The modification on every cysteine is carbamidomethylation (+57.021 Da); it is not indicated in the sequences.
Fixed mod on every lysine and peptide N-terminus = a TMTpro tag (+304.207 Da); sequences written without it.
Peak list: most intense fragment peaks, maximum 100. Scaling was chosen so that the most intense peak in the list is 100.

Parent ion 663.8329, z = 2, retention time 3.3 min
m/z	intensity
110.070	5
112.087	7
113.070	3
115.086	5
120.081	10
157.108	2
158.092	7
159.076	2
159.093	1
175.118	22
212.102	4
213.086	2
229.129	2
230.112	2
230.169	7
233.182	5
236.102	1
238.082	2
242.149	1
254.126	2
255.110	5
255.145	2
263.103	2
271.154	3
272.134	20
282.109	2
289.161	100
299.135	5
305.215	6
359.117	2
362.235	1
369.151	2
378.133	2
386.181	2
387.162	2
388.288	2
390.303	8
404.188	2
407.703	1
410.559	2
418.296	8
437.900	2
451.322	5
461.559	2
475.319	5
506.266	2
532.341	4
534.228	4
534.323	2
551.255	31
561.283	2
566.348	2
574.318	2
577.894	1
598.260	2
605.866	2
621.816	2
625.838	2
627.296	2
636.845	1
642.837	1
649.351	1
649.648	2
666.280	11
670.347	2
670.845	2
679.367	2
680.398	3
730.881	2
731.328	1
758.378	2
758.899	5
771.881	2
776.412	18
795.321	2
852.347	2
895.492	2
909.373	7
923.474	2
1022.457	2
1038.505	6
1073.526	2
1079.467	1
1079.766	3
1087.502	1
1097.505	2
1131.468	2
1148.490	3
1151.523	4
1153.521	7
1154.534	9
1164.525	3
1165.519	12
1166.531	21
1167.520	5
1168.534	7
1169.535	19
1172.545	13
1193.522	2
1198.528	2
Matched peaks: y2 at 289.161, y4 at 551.255, y1 at 175.118, y2-NH3 at 272.134, b5 at 776.412, y5 at 666.280, immonium F at 120.081, b1 at 418.296, a1 at 390.303, y1-NH3 at 158.092, y8 at 909.373, immonium R-NH3 at 112.087, b7 at 1038.505, tag ion at 305.215, b2 at 475.319, b3 at 532.341, y4-NH3 at 534.228, y3 at 404.188, internal-DF at 263.103, y7 at 852.347, y3-NH3 at 387.162, y3-H2O at 386.181, y1-H2O at 157.108, internal-GGED at 359.117, y6 at 795.321, b6 at 923.474, y1-NH3 isotope at 159.093
Putative peptide: LGGEDFDNR 0.99
Molecular formula: C50[13C]7H88N14[15N]2O20
Calculated monoisotopic mass: 1325.6536 Da
Mass error: -1.8 ppm
Intensity explained: 54%
Bond coverage: 8 of 8
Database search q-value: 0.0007
Cleavage: one end was not made by the enzyme
Order not fixed by the main ion series: none

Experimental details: Biological source: Homo sapiens. The sample: run type: fraction series; material: spinal cord tissue; extract: high-pH reversed-phase peptide fraction; fraction: 43. The proteins were cleaved with trypsin. Which instrument and fragmentation? Orbitrap Astral and HCD.